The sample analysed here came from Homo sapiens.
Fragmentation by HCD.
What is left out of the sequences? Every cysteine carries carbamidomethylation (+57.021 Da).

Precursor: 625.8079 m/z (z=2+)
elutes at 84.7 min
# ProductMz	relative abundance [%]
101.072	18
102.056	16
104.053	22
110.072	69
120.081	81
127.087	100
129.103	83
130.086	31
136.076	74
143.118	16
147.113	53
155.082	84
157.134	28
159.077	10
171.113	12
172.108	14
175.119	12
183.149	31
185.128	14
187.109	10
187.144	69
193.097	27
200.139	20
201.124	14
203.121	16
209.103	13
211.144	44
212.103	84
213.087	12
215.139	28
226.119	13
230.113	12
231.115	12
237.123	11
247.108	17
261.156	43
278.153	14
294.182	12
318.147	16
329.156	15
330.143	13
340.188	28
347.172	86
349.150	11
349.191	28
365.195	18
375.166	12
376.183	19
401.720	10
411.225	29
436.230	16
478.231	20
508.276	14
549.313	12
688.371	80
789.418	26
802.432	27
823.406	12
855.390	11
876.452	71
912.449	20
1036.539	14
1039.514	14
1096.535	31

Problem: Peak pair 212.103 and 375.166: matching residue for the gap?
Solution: Taking the difference yields 163.063, in agreement with tyrosine (Y), residue mass 163.063.

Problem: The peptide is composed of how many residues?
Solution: The peptide has 12 residues.

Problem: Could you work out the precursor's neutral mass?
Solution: 1249.601 Da, found by subtracting 1.00728 from the m/z and multiplying the difference by 2.

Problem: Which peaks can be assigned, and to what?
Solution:
147.113: y1
278.153: y2
349.191: y3
478.231: y4
688.371: y6
789.418: y7
876.452: y8
1039.514: y9
1096.535: y10
155.082: b2
212.103: b3
375.166: b4
129.103: y1-H2O
130.086: y1-NH3
127.087: a2
347.172: a4
318.147: internal-PGY
340.188: internal-PLE
411.225: internal-PLEA
102.056: imm E
104.053: imm M
136.076: imm Y

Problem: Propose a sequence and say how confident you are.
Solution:
1. GPGYSTPLEAMK: 0.99

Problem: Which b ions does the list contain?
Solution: b2, b3 and b4.